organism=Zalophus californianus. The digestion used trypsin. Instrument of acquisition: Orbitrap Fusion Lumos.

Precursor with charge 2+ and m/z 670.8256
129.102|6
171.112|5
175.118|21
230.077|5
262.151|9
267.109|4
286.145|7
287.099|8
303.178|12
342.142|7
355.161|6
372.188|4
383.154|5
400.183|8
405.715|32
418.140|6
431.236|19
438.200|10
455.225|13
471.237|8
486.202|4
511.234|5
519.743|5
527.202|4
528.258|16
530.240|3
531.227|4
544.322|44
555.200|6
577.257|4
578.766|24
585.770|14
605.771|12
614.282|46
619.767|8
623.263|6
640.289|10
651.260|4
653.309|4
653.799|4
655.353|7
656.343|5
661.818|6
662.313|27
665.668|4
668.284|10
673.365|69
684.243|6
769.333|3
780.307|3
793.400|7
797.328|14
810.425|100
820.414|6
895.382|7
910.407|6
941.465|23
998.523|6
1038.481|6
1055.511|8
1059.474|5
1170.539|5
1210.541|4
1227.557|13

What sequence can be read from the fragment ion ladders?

The precursor ion at m/z 670.8256 carries charge 2+, so its neutral mass is 1339.637 Da.

y ladder, starting at 19.018 for water plus a proton, read from the C-terminus:
y1 175.118: +156.100 = R
y2 303.178: +128.060 = Q
y3 431.236: +128.058 = Q
y4 544.322: +113.086 = L/I
y5 673.365: +129.043 = E
y6 810.425: +137.060 = H
y7 941.465: +131.040 = M
y8 1055.511: +114.046 = N
y9 1170.539: +115.028 = D
y10 1227.557: +57.018 = G
Difference between MH+ and the last y ion: 113.09 = L/I

b fragments, read from the N-terminus, starting with one proton (1.007):
b2 171.112: +170.105 = a gap that fits A + V, or G + L/I (order open)
b3 286.145: +115.033 = D
b4 400.183: +114.038 = N
b5 531.227: +131.044 = M
b6 668.284: +137.057 = H
b7 797.328: +129.044 = E
b8 910.407: +113.079 = L/I
b9 1038.481: +128.074 = Q
Whole peptide (MH+, less water) minus the last b ion: 284.15 = a gap that fits Q + R (order open)

The peptide in the match is IGDNMHELQQR, at 1339.630 Da by calculation. Note that the steps do not separate L from I.

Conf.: firm
Matched peaks:
810.425 y6+
673.365 y5+
614.282 y10++
544.322 y4+
405.715 y6++
662.313 p-NH3++
941.465 y7+
175.118 y1+
431.236 y3+
528.258 y8++
797.328 b7+
585.770 y9++
1227.557 y10+
303.178 y2+
605.771 y10-NH3++
668.284 b6+
640.289 a6+
1055.511 y8+
400.183 b4+
471.237 y7++
287.099 internal GDN
655.353 y5-H2O+
793.400 y6-NH3+
286.145 b3+
910.407 b8+
661.818 p-H2O++
418.140 internal GDNM
1038.481 b9+
511.234 b9-NH3++
656.343 y5-NH3+
230.077 internal DN
1170.539 y9+
383.154 b4-NH3+
171.112 b2+
519.743 b9++
531.227 b5+
267.109 internal HE
651.260 b6-NH3+
372.188 a4+
577.257 y9-NH3++
1210.541 y10-NH3+
780.307 b7-NH3+
769.333 a7+